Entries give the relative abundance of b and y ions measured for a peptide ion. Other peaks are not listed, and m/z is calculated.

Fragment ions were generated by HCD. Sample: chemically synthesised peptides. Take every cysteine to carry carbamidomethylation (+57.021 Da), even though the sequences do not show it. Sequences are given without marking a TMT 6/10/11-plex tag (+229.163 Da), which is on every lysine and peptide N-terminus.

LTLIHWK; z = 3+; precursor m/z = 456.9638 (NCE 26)
350.211 / 551 = y3^2
376.276 / 344 = y1
404.268 / 448 = b5^2
444.302 / 69 = b2
497.308 / 69 = b6^2
557.386 / 448 = b3
562.355 / 999 = y2
670.470 / 861 = b4
699.414 / 172 = y3
807.529 / 69 = b5

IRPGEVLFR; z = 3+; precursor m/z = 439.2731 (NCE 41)
175.119 / 939 = y1
250.181 / 140 = b2^2
322.187 / 310 = y2
327.218 / 70 = b4^2
343.254 / 350 = b1
391.740 / 999 = b5^2
409.232 / 60 = y7^2
435.271 / 470 = y3
441.274 / 300 = b6^2
487.283 / 60 = y8^2
497.816 / 150 = b7^2
499.355 / 20 = b2
534.340 / 450 = y4
663.382 / 140 = y5
720.404 / 330 = y6
782.472 / 220 = b5
817.457 / 549 = y7
881.541 / 90 = b6

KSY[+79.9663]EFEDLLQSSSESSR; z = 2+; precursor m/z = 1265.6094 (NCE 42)
175.119 / 440 = y1
262.151 / 140 = y2
349.183 / 509 = y3
478.226 / 110 = y4
565.258 / 180 = y5
587.428 / 569 = b1
652.290 / 200 = y6
674.460 / 150 = b2
739.322 / 260 = y7
775.881 / 140 = b8^2
832.423 / 40 = b9^2
867.380 / 160 = y8
980.464 / 190 = y9
1046.532 / 120 = b4
1093.548 / 999 = y10
1208.575 / 190 = y11
1322.643 / 60 = b6
1437.670 / 220 = b7
1484.686 / 100 = y13

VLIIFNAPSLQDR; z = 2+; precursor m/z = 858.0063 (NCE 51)
175.119 / 500 = y1
290.146 / 50 = y2
329.239 / 999 = b1
418.204 / 30 = y3
442.323 / 779 = b2
531.289 / 20 = y4
555.407 / 430 = b3
618.321 / 10 = y5
668.491 / 180 = b4
715.373 / 40 = y6
786.410 / 20 = y7
815.559 / 30 = b5
929.602 / 20 = b6

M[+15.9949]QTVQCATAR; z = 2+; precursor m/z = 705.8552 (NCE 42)
175.119 / 999 = y1
246.156 / 220 = y2
347.204 / 80 = y3
418.241 / 150 = y4
505.264 / 80 = b2
578.271 / 150 = y5
606.312 / 150 = b3
705.380 / 430 = b4
706.330 / 290 = y6
805.398 / 589 = y7
906.446 / 320 = y8
1034.505 / 430 = y9

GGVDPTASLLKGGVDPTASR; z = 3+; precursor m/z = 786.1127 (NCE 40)
175.119 / 100 = y1
262.151 / 20 = y2
287.192 / 20 = b1
333.188 / 20 = y3
344.213 / 60 = b2
434.236 / 10 = y4
443.282 / 70 = b3
531.289 / 999 = y5
558.308 / 599 = b4
608.846 / 20 = y10^2
646.315 / 20 = y6
665.388 / 20 = y11^2
749.456 / 40 = b11^2
756.409 / 40 = b6
765.446 / 20 = y13^2
777.966 / 20 = b12^2
802.405 / 20 = y8
806.477 / 30 = b13^2
827.446 / 30 = b7
856.011 / 20 = b14^2
859.427 / 70 = y9
900.015 / 80 = y16^2
913.525 / 140 = b15^2
914.478 / 70 = b8
957.528 / 10 = y17^2
1027.562 / 40 = b9
1091.610 / 10 = b19^2
1140.646 / 30 = b10
1216.685 / 20 = y10
1329.769 / 10 = y11

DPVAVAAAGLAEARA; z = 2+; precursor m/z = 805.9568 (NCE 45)
246.156 / 230 = y2
317.193 / 330 = y3
344.193 / 40 = y7^2
345.197 / 999 = b1
442.250 / 180 = b2
446.236 / 40 = y4
517.273 / 30 = y5
541.318 / 190 = b3
612.355 / 370 = b4
630.357 / 20 = y6
687.378 / 50 = y7
711.424 / 170 = b5
758.416 / 60 = y8
782.461 / 110 = b6
829.453 / 80 = y9
853.498 / 50 = b7
900.490 / 60 = y10
924.535 / 20 = b8
981.557 / 50 = b9
999.558 / 70 = y11
1070.595 / 50 = y12
1169.664 / 10 = y13
1266.716 / 190 = y14